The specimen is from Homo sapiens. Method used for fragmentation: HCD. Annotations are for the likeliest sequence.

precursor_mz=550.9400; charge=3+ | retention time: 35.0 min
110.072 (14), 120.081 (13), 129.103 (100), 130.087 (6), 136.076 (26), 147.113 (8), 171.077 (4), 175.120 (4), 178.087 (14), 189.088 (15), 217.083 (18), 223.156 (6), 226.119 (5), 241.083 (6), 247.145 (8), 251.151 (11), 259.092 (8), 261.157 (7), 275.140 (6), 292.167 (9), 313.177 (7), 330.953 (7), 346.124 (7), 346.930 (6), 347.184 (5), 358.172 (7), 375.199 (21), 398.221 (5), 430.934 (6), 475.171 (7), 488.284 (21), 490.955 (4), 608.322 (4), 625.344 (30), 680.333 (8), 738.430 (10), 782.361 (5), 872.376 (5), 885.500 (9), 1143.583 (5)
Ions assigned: 110.072 = H immonium, 120.081 = F immonium, 129.103 = y1-H2O, 130.087 = y1-NH3, 136.076 = Y immonium, 147.113 = y1, 189.088 = int. SE-CO, 217.083 = int. SE, 223.156 = int. IH-CO, 241.083 = int. EE-H2O, 251.151 = int. IH, 259.092 = int. EE, 261.157 = y2, 275.140 = b2-NH3, 292.167 = b2, 313.177 = y5++, 346.124 = int. SEE, 358.172 = y3-NH3, 375.199 = y3, 398.221 = int. FIH, 475.171 = int. SEEE, 488.284 = y4, 608.322 = y5-NH3, 625.344 = y5, 680.333 = y11++, 738.430 = y6, 885.500 = y7, 1143.583 = y9
Candidate peptides: {"YKSEEEFIHINNK": "90%"}
Elemental formula: C74H111N19O24
Precursor error: -4.1 ppm
Explained intensity: 84%
Cleavages seen: 9 of 12
Protein's organism: Homo sapiens
Stretches of unproven order: Y1-K2, S3-E4